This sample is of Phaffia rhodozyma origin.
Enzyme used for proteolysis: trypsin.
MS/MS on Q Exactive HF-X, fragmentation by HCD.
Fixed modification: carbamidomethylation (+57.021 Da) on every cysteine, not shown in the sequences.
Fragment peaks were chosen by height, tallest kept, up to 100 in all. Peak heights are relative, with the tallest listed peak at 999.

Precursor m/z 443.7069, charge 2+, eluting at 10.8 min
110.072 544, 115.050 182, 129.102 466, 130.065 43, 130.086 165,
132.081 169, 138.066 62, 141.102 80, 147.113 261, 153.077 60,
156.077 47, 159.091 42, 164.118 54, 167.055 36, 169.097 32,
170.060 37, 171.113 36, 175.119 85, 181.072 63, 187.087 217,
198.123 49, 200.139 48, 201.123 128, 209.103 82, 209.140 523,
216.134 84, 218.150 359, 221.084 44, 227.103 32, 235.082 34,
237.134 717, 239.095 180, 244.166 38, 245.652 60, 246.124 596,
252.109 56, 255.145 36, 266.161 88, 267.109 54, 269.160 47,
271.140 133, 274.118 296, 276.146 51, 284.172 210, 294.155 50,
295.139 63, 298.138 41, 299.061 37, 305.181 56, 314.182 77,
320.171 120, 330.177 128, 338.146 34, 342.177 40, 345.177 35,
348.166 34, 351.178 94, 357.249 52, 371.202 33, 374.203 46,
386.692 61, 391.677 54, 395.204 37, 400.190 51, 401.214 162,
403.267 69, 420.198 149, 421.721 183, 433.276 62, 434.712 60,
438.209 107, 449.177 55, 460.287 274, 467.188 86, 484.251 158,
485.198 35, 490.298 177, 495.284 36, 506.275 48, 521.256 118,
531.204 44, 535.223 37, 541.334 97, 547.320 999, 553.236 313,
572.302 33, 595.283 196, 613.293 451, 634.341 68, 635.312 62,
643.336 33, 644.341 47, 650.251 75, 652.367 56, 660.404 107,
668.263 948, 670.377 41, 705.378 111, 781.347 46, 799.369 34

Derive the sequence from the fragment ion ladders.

The precursor, m/z 443.7069 with charge state 2+, has neutral mass 885.399 Da.

The y series goes from the C-terminus, and its starting value is water plus a proton (19.018):
y1 147.113: +128.095 = K
y2 284.172: +137.059 = H
y4 484.251: +200.079 = a gap (could be A + E, in either order)
y5 613.293: +129.042 = E
y6 799.369: +186.076 = W
Gap between the last y ion and the whole peptide (MH+): 87.04 = S

That gives SWE[gap 200.079]HK; these steps do not settle the rest.

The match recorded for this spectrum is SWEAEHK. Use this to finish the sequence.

The gap of 200.079 is AE, calculated 200.080.
Its calculated mass is 885.398 Da, and the precursor gives 885.399.

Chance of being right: 0.98
Assigned peaks: imm H = 110.072 | y1-18 = 129.102 | y1-17 = 130.086 | y1 = 147.113 | imm W = 159.091 | a2 = 246.124 | y2-18 = 266.161 | b2 = 274.118 | y2 = 284.172 | internal-AEH = 338.146 | y6-17^2 = 391.677 | y3-18 = 395.204 | y6^2 = 400.190 | internal-EAEH = 467.188 | y4 = 484.251 | y5-18 = 595.283 | y5 = 613.293 | y6 = 799.369